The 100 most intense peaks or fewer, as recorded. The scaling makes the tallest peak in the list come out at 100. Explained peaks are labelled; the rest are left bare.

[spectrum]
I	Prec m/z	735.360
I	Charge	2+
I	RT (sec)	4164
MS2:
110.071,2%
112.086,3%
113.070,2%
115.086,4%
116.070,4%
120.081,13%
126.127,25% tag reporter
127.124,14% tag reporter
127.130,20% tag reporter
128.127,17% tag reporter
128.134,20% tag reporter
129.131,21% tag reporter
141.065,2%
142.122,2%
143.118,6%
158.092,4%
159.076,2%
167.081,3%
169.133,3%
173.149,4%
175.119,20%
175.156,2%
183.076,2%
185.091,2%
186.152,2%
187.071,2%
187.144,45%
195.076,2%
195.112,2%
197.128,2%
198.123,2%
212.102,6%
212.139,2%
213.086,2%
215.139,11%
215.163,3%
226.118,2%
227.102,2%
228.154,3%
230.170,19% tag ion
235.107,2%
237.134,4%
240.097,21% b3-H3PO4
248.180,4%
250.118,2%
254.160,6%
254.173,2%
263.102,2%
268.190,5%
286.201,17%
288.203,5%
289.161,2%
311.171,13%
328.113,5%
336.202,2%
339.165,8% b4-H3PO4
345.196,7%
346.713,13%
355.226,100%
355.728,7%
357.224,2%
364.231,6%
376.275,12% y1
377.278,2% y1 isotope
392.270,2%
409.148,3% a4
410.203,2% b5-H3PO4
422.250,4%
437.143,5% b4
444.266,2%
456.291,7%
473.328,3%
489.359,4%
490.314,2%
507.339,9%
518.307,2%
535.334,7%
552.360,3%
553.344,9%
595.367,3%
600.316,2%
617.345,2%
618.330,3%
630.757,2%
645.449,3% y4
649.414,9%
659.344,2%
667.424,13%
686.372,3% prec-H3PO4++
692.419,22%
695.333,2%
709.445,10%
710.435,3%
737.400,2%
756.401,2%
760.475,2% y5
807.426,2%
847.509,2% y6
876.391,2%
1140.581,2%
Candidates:
- [Acetyl]-AGS[Phospho]VADSDAVVK[TMT6plex]	probable, 90%
Monoisotopic mass: 1468.7013 Da; Share of listed intensity explained: 28%; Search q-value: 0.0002; Organism: Homo sapiens; Order not fixed by the main ion series: A1-V4, A5-D6, A9-V11

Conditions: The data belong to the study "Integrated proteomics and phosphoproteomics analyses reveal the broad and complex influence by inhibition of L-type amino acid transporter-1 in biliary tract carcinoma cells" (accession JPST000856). The origin of the sample is Homo sapiens. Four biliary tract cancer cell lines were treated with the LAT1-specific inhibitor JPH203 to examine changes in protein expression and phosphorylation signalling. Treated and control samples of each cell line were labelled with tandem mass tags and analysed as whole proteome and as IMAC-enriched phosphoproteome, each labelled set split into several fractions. Sample conditions: strain: HuCCT1; material: biliary tract cancer cells; extract: IMAC phosphopeptide enrichment. Proteolysis was carried out with trypsin. Instrument for these spectra: Q Exactive.